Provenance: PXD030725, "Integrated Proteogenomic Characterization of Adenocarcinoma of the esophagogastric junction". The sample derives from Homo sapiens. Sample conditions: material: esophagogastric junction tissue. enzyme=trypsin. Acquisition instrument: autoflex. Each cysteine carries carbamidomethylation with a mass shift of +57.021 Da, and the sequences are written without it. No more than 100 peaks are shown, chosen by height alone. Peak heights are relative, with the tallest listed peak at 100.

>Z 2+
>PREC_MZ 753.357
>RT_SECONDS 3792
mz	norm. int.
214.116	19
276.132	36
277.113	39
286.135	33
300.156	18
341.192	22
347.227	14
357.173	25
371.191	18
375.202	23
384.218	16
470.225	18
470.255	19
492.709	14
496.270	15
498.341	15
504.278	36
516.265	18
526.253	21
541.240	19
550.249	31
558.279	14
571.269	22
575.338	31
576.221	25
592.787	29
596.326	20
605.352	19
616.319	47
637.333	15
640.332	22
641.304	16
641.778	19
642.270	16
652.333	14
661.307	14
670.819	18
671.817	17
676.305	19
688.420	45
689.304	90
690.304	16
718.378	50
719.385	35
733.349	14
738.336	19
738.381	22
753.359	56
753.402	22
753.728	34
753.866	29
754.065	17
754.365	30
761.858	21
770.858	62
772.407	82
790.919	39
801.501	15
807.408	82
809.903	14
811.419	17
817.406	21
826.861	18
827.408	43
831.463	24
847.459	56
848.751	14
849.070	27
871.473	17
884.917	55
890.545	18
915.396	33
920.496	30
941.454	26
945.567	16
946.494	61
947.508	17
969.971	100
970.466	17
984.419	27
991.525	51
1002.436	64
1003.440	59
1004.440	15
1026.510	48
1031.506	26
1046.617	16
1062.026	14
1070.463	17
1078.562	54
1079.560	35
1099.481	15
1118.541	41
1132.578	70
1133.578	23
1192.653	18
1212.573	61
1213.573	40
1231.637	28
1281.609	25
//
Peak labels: 504.278: y4+, 817.406: y7+ +PES, 576.221: b5+, 689.304: b6+ +I, 915.396: b8+ +PE, 1002.436: b9+ +S, 1099.481: b10+ +P, 550.249: b10++, 1212.573: b11+ +L, 670.819: b12++ +Q, 276.132: y2-H2O+, 277.113: y2-NH3+, 984.419: b9-H2O+, 492.709: b9-H2O++, 541.240: b10-H2O++, 661.307: a6+, 753.359: p++, 690.304: b6+ 13C, 753.866: p++ 13C, 754.365: p++ 13C2, 1003.440: b9+ 13C, 1004.440: b9+ 13C2, 1213.573: b11+ 13C
Peptide call: YMGSHIPESPLQF (0.99)
Chemical formula: C69H100N16O20S
Explained intensity: 26%
Cleavages seen: 7 of 12
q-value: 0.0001
Taxon: Homo sapiens
Measured neutral mass: 1504.699 Da
Cleavage: one end was not made by the enzyme
Residues the ladder does not order: Y1-H5, P7-E8